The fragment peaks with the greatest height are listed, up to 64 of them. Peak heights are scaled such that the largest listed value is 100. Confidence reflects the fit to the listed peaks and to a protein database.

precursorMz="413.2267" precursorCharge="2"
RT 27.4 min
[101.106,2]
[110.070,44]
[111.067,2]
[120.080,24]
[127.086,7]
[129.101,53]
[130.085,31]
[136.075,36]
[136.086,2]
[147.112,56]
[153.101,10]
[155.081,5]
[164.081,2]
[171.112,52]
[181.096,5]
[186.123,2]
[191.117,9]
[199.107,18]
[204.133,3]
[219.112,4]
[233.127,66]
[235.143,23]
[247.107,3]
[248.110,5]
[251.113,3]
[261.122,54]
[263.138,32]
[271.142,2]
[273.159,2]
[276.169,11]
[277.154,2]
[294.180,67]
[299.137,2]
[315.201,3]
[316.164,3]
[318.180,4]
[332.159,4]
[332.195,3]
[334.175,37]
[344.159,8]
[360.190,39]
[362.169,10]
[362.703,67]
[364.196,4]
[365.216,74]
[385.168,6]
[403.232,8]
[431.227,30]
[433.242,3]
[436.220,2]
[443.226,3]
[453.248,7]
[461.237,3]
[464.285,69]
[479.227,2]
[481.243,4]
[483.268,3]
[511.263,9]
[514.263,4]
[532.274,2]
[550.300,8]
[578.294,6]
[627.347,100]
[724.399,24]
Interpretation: TPYVAFK
Posterior probability: 99%
Modifications: none; Chemical formula: C41H60N8O10; Calculated monoisotopic mass: 824.4432 Da; From protein: Adenosylhomocysteinase (ahcY, A5FJK3); Taxon: Flavobacterium johnsoniae; Residues the ladder does not order: none
Labelled peaks:
y1	147.112
y2	294.180
y3	365.216
y4	464.285
y5	627.347
y6	724.399
y6^2	362.703
b2	199.107
b3	362.169
b4	461.237
b5	532.274
y1-H2O	129.101
y1-NH3	130.085
y2-H2O	276.169
y2-NH3	277.154
b2-H2O	181.096
b3-H2O	344.159
b4-H2O	443.226
b5-H2O	514.263
a2	171.112
a3	334.175
a4	433.242
int(AF-CO)	191.117
int(AF)	219.112
int(PY-CO)	233.127
int(YV-CO)	235.143
int(PY)	261.122
int(YV)	263.138
int(VAF)	318.180
int(PYV)	360.190
int(PYVA)	431.227
int(YVAF)	481.243
int(PYVAF)	578.294
imm K	101.106
imm F	120.080
imm Y	136.075

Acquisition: The analysed material came from Flavobacterium johnsoniae UW101. Experimental condition: strain: UW101; material: soluble fraction; extract: SDS-PAGE gel bands, trypsin digest. Peptides were produced with trypsin as the protease. Which instrument? Orbitrap Fusion Lumos.